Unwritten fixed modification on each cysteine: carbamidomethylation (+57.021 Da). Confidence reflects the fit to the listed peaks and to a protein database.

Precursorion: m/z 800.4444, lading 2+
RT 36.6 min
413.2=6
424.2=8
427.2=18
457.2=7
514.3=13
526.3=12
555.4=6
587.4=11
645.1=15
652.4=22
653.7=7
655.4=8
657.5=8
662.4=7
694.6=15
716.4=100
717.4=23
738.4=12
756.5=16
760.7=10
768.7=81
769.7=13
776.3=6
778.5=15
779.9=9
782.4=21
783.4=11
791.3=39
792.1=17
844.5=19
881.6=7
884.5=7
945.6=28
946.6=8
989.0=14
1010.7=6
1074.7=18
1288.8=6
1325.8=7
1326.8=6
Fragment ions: y6 (716.4) | y7 (844.5) | y8 (945.6) | y9 (1074.7) | y10(2+) (587.4) | y11 (1288.8) | y11(2+) (645.1) | y12(2+) (694.6) | b4 (427.2) | b5 (526.3) | b6 (655.4) | b7 (756.5) | b8 (884.5) | y4-H2O (514.3) | b7-H2O (738.4) | precursor-H2O(2+) (791.3) | y6+i (717.4) | y8+i (946.6)
Peptide call: LVVDVETKPSM[+15.9949]LPR
ID confidence: firm, 99%
Modified residues: oxidation on M11
Calculated mass: 1598.8702 Da
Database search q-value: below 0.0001
Taxon: Cutibacterium granulosum
Residues whose order the peaks leave open: L1-V2, P9-R14

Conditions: The origin of the sample is Cutibacterium granulosum DSM 20700. Enzymatic digestion was performed using trypsin. The instrument was Orbitrap Fusion Lumos, and the fragmentation method was CID. Fragments were measured at unit resolution, so match them within 0.5 m/z.